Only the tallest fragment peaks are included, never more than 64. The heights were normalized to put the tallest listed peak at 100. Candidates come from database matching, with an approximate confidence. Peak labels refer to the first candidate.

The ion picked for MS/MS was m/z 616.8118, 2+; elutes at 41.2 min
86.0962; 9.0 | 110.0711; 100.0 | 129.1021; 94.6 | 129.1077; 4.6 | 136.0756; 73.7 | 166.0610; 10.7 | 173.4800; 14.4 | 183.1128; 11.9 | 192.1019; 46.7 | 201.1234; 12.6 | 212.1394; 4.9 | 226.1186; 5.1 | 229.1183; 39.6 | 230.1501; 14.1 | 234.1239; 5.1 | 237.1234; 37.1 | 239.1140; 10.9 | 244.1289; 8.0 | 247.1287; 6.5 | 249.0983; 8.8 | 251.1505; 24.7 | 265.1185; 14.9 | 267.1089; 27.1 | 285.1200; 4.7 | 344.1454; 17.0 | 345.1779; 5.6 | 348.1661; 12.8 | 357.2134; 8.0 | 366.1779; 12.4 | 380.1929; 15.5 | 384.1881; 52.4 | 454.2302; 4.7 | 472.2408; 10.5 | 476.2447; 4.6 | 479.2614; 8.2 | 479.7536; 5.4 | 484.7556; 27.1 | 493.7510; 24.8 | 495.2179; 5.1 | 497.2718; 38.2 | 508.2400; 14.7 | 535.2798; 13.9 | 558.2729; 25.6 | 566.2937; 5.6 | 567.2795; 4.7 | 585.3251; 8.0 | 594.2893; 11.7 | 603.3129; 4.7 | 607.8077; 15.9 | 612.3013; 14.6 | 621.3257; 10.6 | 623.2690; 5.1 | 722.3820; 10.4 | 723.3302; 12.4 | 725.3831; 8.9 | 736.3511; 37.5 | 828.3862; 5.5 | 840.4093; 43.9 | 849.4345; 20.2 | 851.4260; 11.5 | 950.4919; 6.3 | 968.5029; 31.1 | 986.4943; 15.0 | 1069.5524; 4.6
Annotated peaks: 247.1287 y2 +EV, 384.1881 y3 +H, 497.2718 y4 +I, 612.3013 y5 +D, 725.3831 y6 +I, 840.4093 y7 +D, 968.5029 y8 +K, 484.7556 y8++, 1069.5524 y9 +T, 535.2798 y9++, 265.1185 b2 +YT, 508.2400 b4 +KD, 621.3257 b5 +I, 736.3511 b6 +D, 849.4345 b7 +I, 986.4943 b8 +H, 493.7510 b8++, 558.2729 b9++ +E, 229.1183 y2-H2O, 366.1779 y3-H2O, 479.2614 y4-H2O, 594.2893 y5-H2O, 950.4919 y8-H2O, 476.2447 y8-NH3++, 603.3129 b5-H2O, 237.1234 a2, 607.8077 prec-H2O++, 212.1394 TK-H2O internal, 230.1501 TK internal, 239.1140 HE-CO internal, 244.1289 KD internal, 249.0983 HE-H2O internal, 251.1505 IH internal, 267.1089 HE internal, 344.1454 DID internal, 345.1779 TKD internal, 357.2134 KDI internal, 380.1929 IHE internal, 472.2408 KDID internal, 495.2179 DIHE internal, 86.0962 imm(L/I), 110.0711 imm(H), 136.0756 imm(Y)
Candidates, best first:
#1 YTKDIDIHEV (99%)
Modifications: none | Elemental formula: C55H85N13O19 | Calculated mass: 1231.6085 Da | Precursor error: +0.5 ppm | Share of listed intensity explained: 75% | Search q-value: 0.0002 | Source protein: Heterogeneous nuclear ribonucleoprotein U (HNRNPU, Q00839) | Protein positions: 350-359 | Organism: Homo sapiens | Order taken from the database: none

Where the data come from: Taxon: Homo sapiens. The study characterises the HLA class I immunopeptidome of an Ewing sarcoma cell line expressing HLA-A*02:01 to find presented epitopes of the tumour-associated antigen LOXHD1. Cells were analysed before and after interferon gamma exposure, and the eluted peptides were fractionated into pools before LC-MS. Sample details: run type: fraction series; strain: SK-N-MC expressing HLA-A*02:01; material: cells; health: Ewing sarcoma; treatment: interferon gamma; dose: 100 IU/mL; time: 24 h; extract: HLA class I peptides (bb7.2 immunoprecipitation); fraction: 5. Peptides analyzed as is, no protease digest. The instrument was Orbitrap Fusion, and the fragmentation method was HCD.